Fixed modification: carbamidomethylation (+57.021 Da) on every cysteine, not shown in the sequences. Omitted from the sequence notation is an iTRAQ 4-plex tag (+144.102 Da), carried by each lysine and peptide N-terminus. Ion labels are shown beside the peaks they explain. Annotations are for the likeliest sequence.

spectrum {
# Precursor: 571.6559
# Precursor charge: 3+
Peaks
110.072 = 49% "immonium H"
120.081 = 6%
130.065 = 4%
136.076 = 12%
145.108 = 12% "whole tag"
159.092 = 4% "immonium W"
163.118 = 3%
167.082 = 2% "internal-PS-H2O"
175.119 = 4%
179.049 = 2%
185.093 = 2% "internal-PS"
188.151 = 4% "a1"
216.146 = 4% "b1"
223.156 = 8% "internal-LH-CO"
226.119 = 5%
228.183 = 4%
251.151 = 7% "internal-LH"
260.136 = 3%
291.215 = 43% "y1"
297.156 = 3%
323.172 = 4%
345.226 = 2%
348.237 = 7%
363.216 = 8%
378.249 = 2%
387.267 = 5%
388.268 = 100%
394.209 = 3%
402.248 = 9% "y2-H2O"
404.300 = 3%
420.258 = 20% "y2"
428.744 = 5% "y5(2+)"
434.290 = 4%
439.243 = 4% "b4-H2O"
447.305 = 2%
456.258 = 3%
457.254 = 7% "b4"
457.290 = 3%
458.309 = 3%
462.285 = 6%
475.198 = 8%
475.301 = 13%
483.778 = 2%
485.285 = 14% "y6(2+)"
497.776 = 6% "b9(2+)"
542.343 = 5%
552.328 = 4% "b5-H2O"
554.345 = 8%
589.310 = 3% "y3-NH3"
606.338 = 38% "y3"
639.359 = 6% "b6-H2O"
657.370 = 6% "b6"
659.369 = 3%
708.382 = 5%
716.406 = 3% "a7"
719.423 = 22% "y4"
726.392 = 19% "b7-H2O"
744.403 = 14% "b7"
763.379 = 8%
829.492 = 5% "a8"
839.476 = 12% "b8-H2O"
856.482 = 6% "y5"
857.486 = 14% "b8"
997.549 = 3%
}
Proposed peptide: AGPSLSSLHLWEK 99%
Modified residues: only the fixed ones
Mass error: -2.5 ppm
Cleavages seen: 9 of 12
Measured neutral mass: 1711.946 Da

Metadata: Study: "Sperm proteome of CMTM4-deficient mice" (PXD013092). Organism(s): Mus musculus. The sample: material: sperm; itraq mix: Cmtm4 knockout and wild type. Digestion was done with trypsin. Data acquired on Q Exactive.